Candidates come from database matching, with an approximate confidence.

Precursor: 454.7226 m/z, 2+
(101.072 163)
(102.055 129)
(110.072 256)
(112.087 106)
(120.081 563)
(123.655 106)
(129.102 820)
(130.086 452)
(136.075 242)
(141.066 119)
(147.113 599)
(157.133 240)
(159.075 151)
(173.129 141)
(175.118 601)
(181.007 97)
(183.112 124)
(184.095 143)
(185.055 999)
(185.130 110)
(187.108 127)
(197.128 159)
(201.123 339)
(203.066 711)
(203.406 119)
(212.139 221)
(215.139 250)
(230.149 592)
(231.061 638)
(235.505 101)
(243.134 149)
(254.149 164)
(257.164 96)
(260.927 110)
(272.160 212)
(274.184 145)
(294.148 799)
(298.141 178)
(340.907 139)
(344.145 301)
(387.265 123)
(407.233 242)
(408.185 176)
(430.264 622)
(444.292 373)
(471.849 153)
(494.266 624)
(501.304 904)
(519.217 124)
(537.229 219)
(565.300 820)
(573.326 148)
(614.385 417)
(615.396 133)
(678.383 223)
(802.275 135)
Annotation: {"y1-H2O": 129.102, "y1-NH3": 130.086, "y1": 147.113, "a2": 203.066, "y2-CH4SO": 230.149, "b2": 231.061, "int LAS-H2O": 254.149, "int LAS": 272.160, "y2": 294.148, "b3": 344.145, "y3": 407.233, "y4-CH4SO": 430.264, "y4": 494.266, "y5-CH4SO": 501.304, "y5": 565.300, "y6-CH4SO": 614.385, "y6": 678.383}
Rank 1: DDLASIM(ox)K
Est. probability: 0.99
Mods: oxidation on M7
Chemical formula: C37H65N9O15S
Precursor error: -1.6 ppm
Share of listed intensity explained: 53%
Backbone bonds with an ion: 6 of 7
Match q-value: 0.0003
Order not fixed by the main ion series: none

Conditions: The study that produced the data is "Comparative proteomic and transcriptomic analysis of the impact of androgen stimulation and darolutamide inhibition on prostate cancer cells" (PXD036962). Derived from Homo sapiens. Conditions of this sample: strain: VCaP; material: prostate cancer cell line. Proteins were digested with trypsin. Acquired on Q Exactive Plus with HCD.